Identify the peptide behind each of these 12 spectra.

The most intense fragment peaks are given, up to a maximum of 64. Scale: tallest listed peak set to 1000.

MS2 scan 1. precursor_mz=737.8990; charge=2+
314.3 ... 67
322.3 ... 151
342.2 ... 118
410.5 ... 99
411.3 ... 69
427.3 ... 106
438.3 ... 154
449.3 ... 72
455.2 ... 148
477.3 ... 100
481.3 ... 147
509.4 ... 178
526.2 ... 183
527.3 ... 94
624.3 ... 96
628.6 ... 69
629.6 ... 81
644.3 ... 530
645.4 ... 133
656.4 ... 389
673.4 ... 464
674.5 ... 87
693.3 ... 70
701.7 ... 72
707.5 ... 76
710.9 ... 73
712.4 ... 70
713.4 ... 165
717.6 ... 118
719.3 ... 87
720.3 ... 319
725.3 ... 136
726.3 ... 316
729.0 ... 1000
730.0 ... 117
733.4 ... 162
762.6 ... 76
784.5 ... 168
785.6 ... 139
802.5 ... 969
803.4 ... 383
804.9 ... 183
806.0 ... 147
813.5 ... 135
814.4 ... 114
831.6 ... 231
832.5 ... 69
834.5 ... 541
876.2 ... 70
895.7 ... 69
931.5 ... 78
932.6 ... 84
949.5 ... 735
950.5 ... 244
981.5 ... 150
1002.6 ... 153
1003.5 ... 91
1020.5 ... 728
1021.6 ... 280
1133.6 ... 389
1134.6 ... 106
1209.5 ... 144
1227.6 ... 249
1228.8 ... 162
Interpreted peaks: b4 = 342.2, a5 = 427.3, b5-NH3 = 438.3, b5 = 455.2, b6-NH3 = 509.4, b6 = 526.2, y6 = 644.3, y6 M+1 = 645.4, b7-NH3 = 656.4, b7 = 673.4, b7 M+1 = 674.5, b8-H2O = 712.4, b8-NH3 = 713.4, p-H2O++ = 729.0, y8 = 802.5, y8 M+1 = 803.4, b9 = 831.6, b9 M+1 = 832.5, y9-H2O = 931.5, y9 = 949.5, y9 M+1 = 950.5, y10 = 1020.5, y10 M+1 = 1021.6, y11 = 1133.6, y11 M+1 = 1134.6, b13-H2O = 1209.5, b13 = 1227.6, b13 M+1 = 1228.8
Peptide candidates:
#1 GGNIIAFGTPEAVTK - very high
Mods: none; Precursor mass error: +0.5 ppm

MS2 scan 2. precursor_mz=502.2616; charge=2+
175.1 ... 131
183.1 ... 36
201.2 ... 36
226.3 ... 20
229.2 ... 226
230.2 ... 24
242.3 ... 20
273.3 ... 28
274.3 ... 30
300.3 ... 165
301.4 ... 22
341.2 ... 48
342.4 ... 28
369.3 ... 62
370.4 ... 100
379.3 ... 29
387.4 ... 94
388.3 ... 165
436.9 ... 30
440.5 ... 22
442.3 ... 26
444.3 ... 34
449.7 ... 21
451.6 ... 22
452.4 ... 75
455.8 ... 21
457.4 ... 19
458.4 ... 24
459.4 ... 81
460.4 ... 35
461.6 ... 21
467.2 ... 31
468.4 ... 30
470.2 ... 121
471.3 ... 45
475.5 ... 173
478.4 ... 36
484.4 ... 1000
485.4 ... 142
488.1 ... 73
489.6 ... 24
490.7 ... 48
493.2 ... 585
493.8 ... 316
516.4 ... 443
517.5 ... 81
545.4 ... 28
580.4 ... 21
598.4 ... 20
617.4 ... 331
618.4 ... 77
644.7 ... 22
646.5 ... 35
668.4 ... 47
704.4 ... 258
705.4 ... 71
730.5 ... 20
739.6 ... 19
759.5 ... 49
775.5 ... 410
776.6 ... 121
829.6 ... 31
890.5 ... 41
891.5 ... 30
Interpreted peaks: y1 = 175.1, a2 = 201.2, b2 = 229.2, y2 = 274.3, b3 = 300.3, b4-H2O = 369.3, b4 = 387.4, y3 = 388.3, y4-NH3 = 442.3, y4 = 459.4, b5-H2O = 470.2, b5-H2O M+1 = 471.3, p-H2O++ = 493.2, y5 = 516.4, y5 M+1 = 517.5, b6 = 545.4, b7-H2O = 598.4, y6 = 617.4, y6 M+1 = 618.4, y7 = 704.4, y7 M+1 = 705.4, b8 = 730.5, y8 = 775.5, y8 M+1 = 776.6, b9 = 829.6, y9 = 890.5, y9 M+1 = 891.5
Peptide candidates:
#1 LDASTGANVR - very high
Mods: none; Precursor mass error: -0.8 ppm

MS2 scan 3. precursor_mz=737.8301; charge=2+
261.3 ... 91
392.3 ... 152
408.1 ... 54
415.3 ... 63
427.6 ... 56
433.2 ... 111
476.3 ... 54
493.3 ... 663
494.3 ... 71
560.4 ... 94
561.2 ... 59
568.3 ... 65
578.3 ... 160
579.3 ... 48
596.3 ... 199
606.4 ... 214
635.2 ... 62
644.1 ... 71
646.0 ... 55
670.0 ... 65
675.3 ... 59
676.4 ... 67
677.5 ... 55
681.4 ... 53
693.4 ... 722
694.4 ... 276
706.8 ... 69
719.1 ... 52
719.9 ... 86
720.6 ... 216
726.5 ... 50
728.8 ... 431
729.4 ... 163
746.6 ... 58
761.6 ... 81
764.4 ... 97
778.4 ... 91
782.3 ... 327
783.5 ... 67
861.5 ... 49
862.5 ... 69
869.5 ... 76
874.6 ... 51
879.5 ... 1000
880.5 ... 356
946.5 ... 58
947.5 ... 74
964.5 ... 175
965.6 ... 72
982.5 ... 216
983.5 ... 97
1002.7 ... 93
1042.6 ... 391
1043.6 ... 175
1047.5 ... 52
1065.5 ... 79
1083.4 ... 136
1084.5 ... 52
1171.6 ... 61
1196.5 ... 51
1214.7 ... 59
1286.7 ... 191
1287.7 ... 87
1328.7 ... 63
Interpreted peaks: y2 = 261.3, y3 = 392.3, b4-H2O = 415.3, b4 = 433.2, y4-NH3 = 476.3, y4 = 493.3, y4 M+1 = 494.3, a5 = 568.3, b5-H2O = 578.3, b5 = 596.3, y5 = 606.4, y6-H2O = 675.3, y6-NH3 = 676.4, y6 = 693.4, y6 M+1 = 694.4, p-H2O++ = 728.8, b6-H2O = 764.4, b6 = 782.3, b6 M+1 = 783.5, y7-H2O = 861.5, y7-NH3 = 862.5, b7 = 869.5, y7 = 879.5, y7 M+1 = 880.5, b8-H2O = 964.5, b8-H2O M+1 = 965.6, b8 = 982.5, b8 M+1 = 983.5, y8 = 1042.6, y8 M+1 = 1043.6, b9-H2O = 1065.5, b9 = 1083.4, b9 M+1 = 1084.5, y9 = 1171.6, b10-H2O = 1196.5, b10 = 1214.7, y10 = 1286.7, y10 M+1 = 1287.7, b11 = 1328.7
Peptide candidates:
#1 STDEYWSLTMNK - very high
Mods: none; Precursor mass error: +0.7 ppm

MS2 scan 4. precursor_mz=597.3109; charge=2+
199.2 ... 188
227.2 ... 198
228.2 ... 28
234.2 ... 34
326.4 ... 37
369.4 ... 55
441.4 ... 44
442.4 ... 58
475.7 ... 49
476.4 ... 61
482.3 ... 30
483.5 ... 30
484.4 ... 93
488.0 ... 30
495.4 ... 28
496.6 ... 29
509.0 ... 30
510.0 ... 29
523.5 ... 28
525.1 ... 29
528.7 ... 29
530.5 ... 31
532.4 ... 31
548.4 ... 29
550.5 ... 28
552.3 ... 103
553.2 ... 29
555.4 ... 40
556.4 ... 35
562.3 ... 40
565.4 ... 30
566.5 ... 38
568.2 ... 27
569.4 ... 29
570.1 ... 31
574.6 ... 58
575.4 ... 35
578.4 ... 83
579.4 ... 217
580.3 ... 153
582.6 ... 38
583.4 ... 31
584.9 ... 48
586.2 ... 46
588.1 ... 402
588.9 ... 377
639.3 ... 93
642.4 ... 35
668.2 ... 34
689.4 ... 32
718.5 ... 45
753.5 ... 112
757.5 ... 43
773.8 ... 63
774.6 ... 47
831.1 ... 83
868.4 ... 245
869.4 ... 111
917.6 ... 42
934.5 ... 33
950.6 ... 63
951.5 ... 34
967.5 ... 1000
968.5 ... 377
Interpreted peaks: a2 = 199.2, b2 = 227.2, y2 = 234.2, b4 = 441.4, y9++ = 484.4, y4 = 495.4, y5 = 552.3, y5 M+1 = 553.2, b5 = 555.4, p-H2O++ = 588.1, y6 = 639.3, b6 = 642.4, y7 = 753.5, y8 = 868.4, y8 M+1 = 869.4, y9 = 967.5, y9 M+1 = 968.5
Peptide candidates:
#1 IIVDNSGNFSK - very high
Mods: none; Precursor mass error: -1.3 ppm

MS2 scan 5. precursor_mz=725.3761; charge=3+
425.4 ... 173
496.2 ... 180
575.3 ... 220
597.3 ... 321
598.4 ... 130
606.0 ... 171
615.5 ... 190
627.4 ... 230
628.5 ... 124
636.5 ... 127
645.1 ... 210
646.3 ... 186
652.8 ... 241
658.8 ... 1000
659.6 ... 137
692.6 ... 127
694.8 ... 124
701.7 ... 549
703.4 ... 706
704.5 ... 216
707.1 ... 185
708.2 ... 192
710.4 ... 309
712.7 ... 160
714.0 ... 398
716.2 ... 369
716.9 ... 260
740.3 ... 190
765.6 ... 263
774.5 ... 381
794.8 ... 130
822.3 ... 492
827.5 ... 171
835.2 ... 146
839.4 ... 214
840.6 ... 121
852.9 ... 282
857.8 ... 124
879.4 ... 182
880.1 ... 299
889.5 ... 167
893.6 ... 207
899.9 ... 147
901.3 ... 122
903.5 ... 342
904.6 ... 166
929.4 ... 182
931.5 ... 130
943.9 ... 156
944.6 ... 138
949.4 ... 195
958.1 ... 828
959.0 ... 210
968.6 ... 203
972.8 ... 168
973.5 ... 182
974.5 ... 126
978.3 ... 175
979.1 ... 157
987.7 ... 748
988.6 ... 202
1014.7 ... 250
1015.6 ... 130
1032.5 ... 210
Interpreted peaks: y5 = 575.3, b11++ = 636.5, y18+++ = 658.8, y13++ or y19+++ = 701.7, y7 = 703.4, y7 M+1 = 704.5, y14++ = 765.6, y8 = 774.5, y15++ = 822.3, b17++ = 893.6, y9 = 903.5, y9 M+1 = 904.6, b18++ = 958.1, y18++ = 987.7, b19++ = 1014.7, y10 = 1032.5
Peptide candidates:
#1 AESEDIKKQLEEAGASVELK - very high
Mods: none; Precursor mass error: -2.3 ppm

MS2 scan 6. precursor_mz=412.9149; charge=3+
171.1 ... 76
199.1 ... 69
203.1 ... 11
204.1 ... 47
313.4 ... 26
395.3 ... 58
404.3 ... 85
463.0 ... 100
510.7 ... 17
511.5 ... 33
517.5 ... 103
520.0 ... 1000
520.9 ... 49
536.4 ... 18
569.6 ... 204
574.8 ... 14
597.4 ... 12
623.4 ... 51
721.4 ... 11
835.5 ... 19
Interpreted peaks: a2 = 171.1, b2 = 199.1, y2 = 204.1, b3 = 313.4, y9++ = 463.0, b10++ = 517.5, y10++ = 520.0, y11++ = 569.6
Peptide candidates:
#1 VVNPLGKPIDGK - high
Mods: none; Precursor mass error: -0.7 ppm

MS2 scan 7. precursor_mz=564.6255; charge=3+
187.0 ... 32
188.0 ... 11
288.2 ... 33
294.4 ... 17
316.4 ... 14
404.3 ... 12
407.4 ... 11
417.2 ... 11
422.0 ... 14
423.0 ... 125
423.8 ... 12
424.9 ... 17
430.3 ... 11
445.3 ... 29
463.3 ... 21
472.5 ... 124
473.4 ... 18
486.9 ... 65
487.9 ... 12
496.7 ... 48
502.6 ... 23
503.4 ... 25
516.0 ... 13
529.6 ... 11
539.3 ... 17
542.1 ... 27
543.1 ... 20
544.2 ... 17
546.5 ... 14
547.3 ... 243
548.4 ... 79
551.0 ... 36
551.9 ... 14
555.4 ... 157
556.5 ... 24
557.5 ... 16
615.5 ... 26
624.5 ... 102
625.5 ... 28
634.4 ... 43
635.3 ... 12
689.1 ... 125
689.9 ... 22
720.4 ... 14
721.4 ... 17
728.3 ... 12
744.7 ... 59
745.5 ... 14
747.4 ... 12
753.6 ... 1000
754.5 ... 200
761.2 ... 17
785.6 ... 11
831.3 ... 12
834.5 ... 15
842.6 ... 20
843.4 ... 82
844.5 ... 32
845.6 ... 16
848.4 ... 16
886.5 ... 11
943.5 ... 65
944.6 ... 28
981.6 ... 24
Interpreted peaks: b2 = 187.0, a3 = 288.2, y8++ = 423.0, b4 = 445.3, y9++ = 486.9, y10++ = 551.0, y11-H2O++ = 615.5, y11++ = 624.5, y6 = 634.4, y6 M+1 = 635.3, y12++ = 689.1, y13++ = 753.6
Peptide candidates:
#1 SVEEFQKPLGFPGEK - very high
Mods: none; Precursor mass error: -1.2 ppm

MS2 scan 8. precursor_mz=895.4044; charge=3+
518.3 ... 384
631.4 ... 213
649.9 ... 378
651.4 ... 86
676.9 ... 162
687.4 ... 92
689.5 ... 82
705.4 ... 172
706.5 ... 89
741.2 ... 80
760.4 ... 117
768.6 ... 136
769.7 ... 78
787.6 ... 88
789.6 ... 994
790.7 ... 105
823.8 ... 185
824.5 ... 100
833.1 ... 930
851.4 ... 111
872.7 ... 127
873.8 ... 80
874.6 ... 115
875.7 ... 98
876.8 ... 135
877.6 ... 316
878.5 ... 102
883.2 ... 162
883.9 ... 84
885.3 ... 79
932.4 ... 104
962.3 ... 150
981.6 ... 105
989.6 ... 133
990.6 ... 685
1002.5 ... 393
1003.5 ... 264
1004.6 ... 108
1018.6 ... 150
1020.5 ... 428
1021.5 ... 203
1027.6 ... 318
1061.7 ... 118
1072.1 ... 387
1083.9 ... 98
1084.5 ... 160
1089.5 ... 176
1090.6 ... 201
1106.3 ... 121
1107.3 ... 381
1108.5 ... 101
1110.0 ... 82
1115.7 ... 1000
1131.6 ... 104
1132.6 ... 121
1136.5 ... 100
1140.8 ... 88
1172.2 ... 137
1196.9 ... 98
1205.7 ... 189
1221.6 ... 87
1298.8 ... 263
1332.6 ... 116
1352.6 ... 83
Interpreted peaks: y4 = 518.3, y5 = 631.4, y11++ = 676.9, b6-H2O = 687.4, b6 = 705.4, b6 M+1 = 706.5, y6 = 760.4, y13++ = 789.6, y14++ = 833.1, y8 = 989.6, y17++ = 990.6, b9-H2O = 1002.5, b9-H2O M+1 = 1003.5, b18-H2O++ = 1018.6, b9 = 1020.5, b9 M+1 = 1021.5, b18++ = 1027.6, y18++ = 1072.1, b19++ = 1083.9, b10-H2O = 1089.5, y19++ = 1115.7, y9 = 1136.5, y20++ = 1172.2, b21++ = 1205.7, y21++ = 1221.6, b12 = 1332.6, y11 = 1352.6
Peptide candidates:
#1 IEVISYGEESPQSEM[Oxidation]DNEIGWQK - very high
Mods: oxidation on M15; Precursor mass error: -1.7 ppm

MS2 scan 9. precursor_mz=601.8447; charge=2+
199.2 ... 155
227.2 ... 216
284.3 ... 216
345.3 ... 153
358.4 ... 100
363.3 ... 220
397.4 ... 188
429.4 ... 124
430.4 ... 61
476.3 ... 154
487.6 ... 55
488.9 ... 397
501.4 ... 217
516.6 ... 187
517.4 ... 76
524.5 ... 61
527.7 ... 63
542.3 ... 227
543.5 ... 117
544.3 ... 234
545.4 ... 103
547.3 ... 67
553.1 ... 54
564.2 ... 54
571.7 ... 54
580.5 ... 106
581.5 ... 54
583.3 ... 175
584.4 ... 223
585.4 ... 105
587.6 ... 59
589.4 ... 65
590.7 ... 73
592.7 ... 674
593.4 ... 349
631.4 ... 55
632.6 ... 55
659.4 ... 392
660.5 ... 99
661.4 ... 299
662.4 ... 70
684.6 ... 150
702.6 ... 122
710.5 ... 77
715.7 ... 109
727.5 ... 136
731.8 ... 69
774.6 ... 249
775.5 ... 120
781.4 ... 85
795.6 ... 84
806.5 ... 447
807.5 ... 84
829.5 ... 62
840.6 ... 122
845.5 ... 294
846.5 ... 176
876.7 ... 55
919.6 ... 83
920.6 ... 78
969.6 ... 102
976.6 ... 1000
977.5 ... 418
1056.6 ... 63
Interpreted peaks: a2 = 199.2, b2 = 227.2, y3 = 363.3, b4 = 429.4, y4 = 476.3, y9++ = 488.9, b5-H2O = 524.5, b5 = 542.3, y5 = 547.3, p-H2O++ = 592.7, y6 = 661.4, y6 M+1 = 662.4, b7-NH3 = 710.5, b7 = 727.5, y7 = 774.6, y7 M+1 = 775.5, b8 = 840.6, y8 = 845.5, y8 M+1 = 846.5, b9 = 969.6, y9 = 976.6, y9 M+1 = 977.5, b10 = 1056.6
Peptide candidates:
#1 LIMALNALESK - very high
Mods: none; Precursor mass error: +0.7 ppm

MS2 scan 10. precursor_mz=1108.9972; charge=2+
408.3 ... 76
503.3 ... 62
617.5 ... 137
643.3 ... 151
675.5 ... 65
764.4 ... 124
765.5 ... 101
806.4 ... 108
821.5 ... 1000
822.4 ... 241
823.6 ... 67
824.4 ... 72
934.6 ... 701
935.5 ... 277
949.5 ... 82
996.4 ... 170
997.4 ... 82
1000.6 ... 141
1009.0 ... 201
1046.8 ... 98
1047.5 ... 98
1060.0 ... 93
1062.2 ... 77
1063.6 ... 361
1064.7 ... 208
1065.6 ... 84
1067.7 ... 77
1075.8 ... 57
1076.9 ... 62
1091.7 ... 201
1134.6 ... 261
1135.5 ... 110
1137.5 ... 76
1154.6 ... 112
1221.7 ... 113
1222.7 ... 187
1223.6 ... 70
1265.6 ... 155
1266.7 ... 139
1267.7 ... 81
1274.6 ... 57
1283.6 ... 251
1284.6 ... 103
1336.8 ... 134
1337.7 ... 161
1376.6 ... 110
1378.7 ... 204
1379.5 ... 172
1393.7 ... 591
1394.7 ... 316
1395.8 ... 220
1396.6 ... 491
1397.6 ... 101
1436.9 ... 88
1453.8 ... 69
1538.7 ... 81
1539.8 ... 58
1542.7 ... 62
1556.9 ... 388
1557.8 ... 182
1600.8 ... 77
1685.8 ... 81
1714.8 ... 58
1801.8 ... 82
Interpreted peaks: y4 = 503.3, y5 = 617.5, b6-H2O = 643.3, y6 = 764.4, b7-H2O = 806.4, y7 = 821.5, y7 M+1 = 822.4, b7 = 824.4, y8 = 934.6, y8 M+1 = 935.5, b9 = 996.4, b9 M+1 = 997.4, y18++ = 1009.0, y9 = 1063.6, y9 M+1 = 1064.7, y10 = 1134.6, y10 M+1 = 1135.5, b11-NH3 = 1137.5, b11 = 1154.6, y11 = 1221.7, b12-H2O = 1265.6, b12-H2O M+1 = 1266.7, b12 = 1283.6, b12 M+1 = 1284.6, y12 = 1336.8, y13-NH3 = 1376.6, y13 = 1393.7, y13 M+1 = 1394.7, b13 = 1396.6, b13 M+1 = 1397.6, b14 = 1453.8, y14-H2O = 1538.7, y14 = 1556.9, y14 M+1 = 1557.8, b15 = 1600.8, y15 = 1685.8, b16 = 1714.8, a17 = 1801.8
Peptide candidates:
#1 SLSEDEYGDSAELGFNDQIK - very high
Mods: none; Precursor mass error: +1.9 ppm

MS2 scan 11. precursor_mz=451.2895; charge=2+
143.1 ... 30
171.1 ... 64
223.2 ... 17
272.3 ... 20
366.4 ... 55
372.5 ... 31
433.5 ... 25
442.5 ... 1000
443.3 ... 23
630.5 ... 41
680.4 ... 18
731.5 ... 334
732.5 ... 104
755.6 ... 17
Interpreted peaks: a2 = 143.1, b2 = 171.1, b3 = 272.3, y7++ = 366.4, p-H2O++ = 442.5, y6 = 630.5, y7 = 731.5, y7 M+1 = 732.5, b8 = 755.6
Peptide candidates:
#1 AVTGSILIK - high
Mods: none; Precursor mass error: +0.0 ppm

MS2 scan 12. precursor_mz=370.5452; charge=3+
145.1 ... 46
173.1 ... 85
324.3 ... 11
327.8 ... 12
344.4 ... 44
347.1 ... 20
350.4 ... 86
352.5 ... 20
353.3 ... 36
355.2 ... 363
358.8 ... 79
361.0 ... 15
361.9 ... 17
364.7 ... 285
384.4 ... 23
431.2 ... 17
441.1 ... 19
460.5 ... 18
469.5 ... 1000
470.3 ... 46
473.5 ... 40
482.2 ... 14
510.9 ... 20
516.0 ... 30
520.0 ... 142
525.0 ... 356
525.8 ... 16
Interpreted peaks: a2 = 145.1, b2 = 173.1, y9+++ = 347.1, p-H2O+++ = 364.7, y6++ = 384.4, y8++ = 469.5, b9-H2O++ = 473.5, y9++ = 520.0
Peptide candidates:
#1 ATGILTYKDK - very high
Mods: none; Precursor mass error: +0.9 ppm

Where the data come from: The study's record names Bathymodiolus thermophilus and Bathymodiolus azoricus. The sample: material: gill tissue. The digestion used trypsin. MS2 resolution: low (0.5 m/z tolerance).